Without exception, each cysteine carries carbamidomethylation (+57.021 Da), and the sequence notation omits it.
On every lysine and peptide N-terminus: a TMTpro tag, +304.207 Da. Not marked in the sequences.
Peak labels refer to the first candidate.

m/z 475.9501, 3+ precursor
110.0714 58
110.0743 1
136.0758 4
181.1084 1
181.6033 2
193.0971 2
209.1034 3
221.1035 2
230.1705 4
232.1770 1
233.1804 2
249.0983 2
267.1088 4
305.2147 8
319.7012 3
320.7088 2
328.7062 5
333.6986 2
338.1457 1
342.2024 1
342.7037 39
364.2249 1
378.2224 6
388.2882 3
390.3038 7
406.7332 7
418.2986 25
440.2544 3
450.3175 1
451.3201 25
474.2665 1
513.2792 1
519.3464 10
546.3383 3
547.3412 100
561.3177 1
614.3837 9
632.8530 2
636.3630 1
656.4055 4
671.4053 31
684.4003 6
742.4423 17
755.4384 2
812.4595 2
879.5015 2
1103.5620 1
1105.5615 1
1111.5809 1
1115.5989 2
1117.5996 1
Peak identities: {"y1": 451.3201, "y2": 614.3837, "y3": 671.4053, "y4": 742.4423, "y5": 879.5015, "y5^2+": 440.2544, "b1": 418.2986, "b2": 547.3412, "b3": 684.4003, "b3^2+": 342.7037, "b4": 755.4384, "b4^2+": 378.2224, "b5": 812.4595, "b5^2+": 406.7332, "b3-H2O^2+": 333.6986, "a1": 390.3038, "a2": 519.3464, "a3": 656.4055, "internal HA-CO": 181.1084, "internal HA": 209.1034, "internal EH-H2O": 249.0983, "internal EH": 267.1088, "internal EHA": 338.1457, "immonium H": 110.0714, "immonium Y": 136.0758, "whole tag": 305.2147}
Matches:
1. LEHAGYK (confidence 0.99)
PTMs: only the fixed ones; Chemical formula: C53[13C]14H106N12[15N]4O17; Calculated monoisotopic mass: 1424.8273 Da; Precursor error: +0.8 ppm; Bonds covered: 6 of 6; Protein: Phosphomannomutase 2 (Pmm2, Q9Z2M7); Protein positions: 192-198; Taxon: Mus musculus; Order not shown by the fragments: none

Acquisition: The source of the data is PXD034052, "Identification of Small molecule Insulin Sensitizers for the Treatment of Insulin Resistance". The sample under study is from Mus musculus. The sample: multiplex: pooled TMTpro-16plex channels of mixed experimental conditions. Protein cleavage by trypsin. Mass spectrometer: Orbitrap Eclipse. Fragmentation method: HCD.